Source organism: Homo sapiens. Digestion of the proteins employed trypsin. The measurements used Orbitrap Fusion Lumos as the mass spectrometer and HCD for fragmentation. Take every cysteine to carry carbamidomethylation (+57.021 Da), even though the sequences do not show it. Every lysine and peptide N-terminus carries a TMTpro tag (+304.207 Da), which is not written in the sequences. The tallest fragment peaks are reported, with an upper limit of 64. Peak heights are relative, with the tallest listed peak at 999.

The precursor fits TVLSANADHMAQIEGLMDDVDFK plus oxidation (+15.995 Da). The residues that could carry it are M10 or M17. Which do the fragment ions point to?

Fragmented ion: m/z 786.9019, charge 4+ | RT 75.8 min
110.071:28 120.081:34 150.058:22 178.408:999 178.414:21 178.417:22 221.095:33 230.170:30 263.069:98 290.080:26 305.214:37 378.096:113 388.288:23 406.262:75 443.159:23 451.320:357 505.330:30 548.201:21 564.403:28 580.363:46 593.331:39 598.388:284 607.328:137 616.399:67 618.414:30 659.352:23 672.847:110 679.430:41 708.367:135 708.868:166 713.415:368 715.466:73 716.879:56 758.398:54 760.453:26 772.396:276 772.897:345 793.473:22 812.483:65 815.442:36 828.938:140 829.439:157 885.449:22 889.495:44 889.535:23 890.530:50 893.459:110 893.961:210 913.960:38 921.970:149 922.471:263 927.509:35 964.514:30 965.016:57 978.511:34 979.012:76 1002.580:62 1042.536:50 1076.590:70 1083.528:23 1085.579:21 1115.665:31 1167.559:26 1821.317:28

The modified site is M17, giving TVLSANADHMAQIEGLM[Oxidation]DDVDFK. M17, not M10, is consistent with b12 2+ at 772.396, b13 2+ at 828.938 and b15 2+ at 921.970.

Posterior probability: 0.99
Ion assignments: 451.320: y1, 598.388: y2, 713.415: y3, 812.483: y4, 927.509: y5, 1042.536: y6, 406.262: b1, 505.330: b2, 618.414: b3, 890.530: b6, 1076.590: b8, 607.328: b9 2+, 672.847: b10 2+, 708.367: b11 2+, 772.396: b12 2+, 828.938: b13 2+, 893.459: b14 2+, 921.970: b15 2+, 978.511: b16 2+, 263.069: internal M[Oxidation]D, 378.096: internal M[Oxidation]DD, 110.071: imm H, 120.081: imm F, 305.214: tag ion, 708.868: b11 2+ iso1, 772.897: b12 2+ iso1, 829.439: b13 2+ iso1, 893.961: b14 2+ iso1, 922.471: b15 2+ iso1, 979.012: b16 2+ iso1